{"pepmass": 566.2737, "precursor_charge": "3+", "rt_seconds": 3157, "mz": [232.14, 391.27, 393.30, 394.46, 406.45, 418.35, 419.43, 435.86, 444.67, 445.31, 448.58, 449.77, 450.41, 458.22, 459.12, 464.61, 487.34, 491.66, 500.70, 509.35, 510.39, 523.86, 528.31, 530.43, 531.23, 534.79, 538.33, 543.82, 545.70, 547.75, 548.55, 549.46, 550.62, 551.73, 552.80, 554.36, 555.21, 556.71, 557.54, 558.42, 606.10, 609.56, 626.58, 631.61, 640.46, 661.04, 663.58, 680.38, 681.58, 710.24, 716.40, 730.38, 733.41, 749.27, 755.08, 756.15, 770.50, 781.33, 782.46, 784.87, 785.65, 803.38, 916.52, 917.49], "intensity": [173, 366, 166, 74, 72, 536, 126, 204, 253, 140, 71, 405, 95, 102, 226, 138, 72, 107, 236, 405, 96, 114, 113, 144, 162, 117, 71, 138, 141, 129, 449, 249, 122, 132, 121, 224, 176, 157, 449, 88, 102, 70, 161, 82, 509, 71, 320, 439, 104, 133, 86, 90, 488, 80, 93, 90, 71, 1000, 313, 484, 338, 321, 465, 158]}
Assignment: KGAGWDTSITDFWGR
How sure: firm
Backbone bonds with an ion: 7 of 14 | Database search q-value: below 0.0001 | Precursor neutral mass: 1695.799 Da
Peak identities:
232.14  y2
418.35  y3
680.38  y5
781.33  y6
391.27  y6^2
491.66  y8^2
784.87  y14^2
716.40  b7
803.38  b8
916.52  b9
459.12  b9^2
509.35  b10^2
640.46  b12^2
733.41  b13^2
419.43  y3 13C
681.58  y5 13C
782.46  y6 13C
917.49  b9 13C

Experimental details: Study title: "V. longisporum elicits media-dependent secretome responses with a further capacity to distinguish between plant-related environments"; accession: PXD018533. The analysed material came from Verticillium longisporum. Proteins were digested with trypsin. MS/MS on LTQ Orbitrap Velos, fragmentation by CID. Fragment tolerance: 0.5 m/z.